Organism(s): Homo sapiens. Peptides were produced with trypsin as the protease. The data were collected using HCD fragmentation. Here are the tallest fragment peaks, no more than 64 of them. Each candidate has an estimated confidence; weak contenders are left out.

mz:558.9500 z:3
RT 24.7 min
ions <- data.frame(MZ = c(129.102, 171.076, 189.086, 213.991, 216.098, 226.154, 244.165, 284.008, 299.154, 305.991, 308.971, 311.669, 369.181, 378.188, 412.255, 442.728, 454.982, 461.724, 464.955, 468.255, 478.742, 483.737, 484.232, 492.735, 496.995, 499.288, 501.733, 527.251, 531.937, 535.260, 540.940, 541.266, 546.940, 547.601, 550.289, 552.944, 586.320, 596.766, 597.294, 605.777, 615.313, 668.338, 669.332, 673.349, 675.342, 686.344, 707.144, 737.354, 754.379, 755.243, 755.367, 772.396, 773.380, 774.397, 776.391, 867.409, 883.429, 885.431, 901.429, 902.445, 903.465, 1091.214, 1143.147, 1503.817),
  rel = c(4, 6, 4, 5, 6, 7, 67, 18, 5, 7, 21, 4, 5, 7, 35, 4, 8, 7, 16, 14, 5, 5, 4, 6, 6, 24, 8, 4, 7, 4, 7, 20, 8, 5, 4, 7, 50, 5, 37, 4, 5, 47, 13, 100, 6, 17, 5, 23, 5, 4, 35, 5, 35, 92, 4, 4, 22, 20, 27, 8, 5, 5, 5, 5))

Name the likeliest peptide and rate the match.
ESLREASQTSSSPAPK
Confidence in the match: 0.99
Also possible: -

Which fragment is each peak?
y7 at 673.349, y8 at 774.397, y2 at 244.165, y6 at 586.320, b6-H2O at 668.338, b5-H2O at 597.294, b7-H2O at 755.367, b7 at 773.380, y4 at 412.255, b8 at 901.429, y5 at 499.288, b8-H2O at 883.429, y9-NH3 at 885.431, b6 at 686.344, b4-H2O at 468.255, y9 at 902.445, y2-H2O at 226.154, precursor-H2O+++ at 552.944, b7-H2O++ at 378.188, internal-SQ at 216.098, b9-H2O++ at 492.735, b5 at 615.313, b5-H2O++ at 299.154, y9-H2O++ at 442.728, y1-H2O at 129.102, a2 at 189.086

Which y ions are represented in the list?
y2, y4, y5, y6, y7, y8 and y9.

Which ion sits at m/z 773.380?
The m/z 773.380 peak is b7, meaning the first 7 residues (ESLREAS), charge 1+.

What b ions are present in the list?
b5, b6, b7 and b8.

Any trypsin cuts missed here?
1, C-terminal to R4.